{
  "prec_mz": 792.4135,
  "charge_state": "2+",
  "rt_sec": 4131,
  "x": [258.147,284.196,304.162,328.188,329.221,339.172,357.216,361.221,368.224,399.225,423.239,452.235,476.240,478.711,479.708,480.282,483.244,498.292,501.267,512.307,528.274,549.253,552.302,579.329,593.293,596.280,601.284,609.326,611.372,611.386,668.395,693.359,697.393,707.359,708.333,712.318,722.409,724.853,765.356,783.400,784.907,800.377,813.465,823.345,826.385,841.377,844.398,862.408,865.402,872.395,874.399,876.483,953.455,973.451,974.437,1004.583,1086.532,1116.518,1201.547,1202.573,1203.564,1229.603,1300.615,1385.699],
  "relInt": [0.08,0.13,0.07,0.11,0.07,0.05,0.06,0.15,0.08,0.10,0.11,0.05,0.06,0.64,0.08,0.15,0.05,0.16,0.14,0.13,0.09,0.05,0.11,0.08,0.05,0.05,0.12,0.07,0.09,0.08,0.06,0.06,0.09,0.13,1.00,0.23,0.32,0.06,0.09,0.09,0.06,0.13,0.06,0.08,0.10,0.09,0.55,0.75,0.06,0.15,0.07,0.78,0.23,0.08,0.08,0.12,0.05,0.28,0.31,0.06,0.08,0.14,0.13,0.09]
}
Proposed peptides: {"AVLVDLE[Dehydrated]PGTMDSVR": "80%", "AVLVDLEPGT[Dehydrated]MDSVR": "5%"}
Positional isomers that this scan does not fully resolve.
Peak annotations (top candidate):
y3: 361.221
y4: 476.240
y6: 708.333
y7: 765.356
y8: 862.408
y9: 973.451
y10: 1086.532
y11: 1201.547
y11^2: 601.284
y12: 1300.615
y13^2: 707.359
b3: 284.196
b5: 498.292
b6: 611.372
b7: 722.409
b9: 876.483
y8-H2O: 844.398
y9-NH3^2: 478.711
b5-H2O: 480.282
p-H2O^2: 783.400
int LVD: 328.188

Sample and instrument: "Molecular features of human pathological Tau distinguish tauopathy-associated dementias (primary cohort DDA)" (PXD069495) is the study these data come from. The material is from Homo sapiens. Recorded for this sample: material: cerebral cortex; clinical group: chronic traumatic encephalopathy; extract: sarkosyl-insoluble fraction. The protease used was trypsin. Spectra were acquired on timsTOF Pro.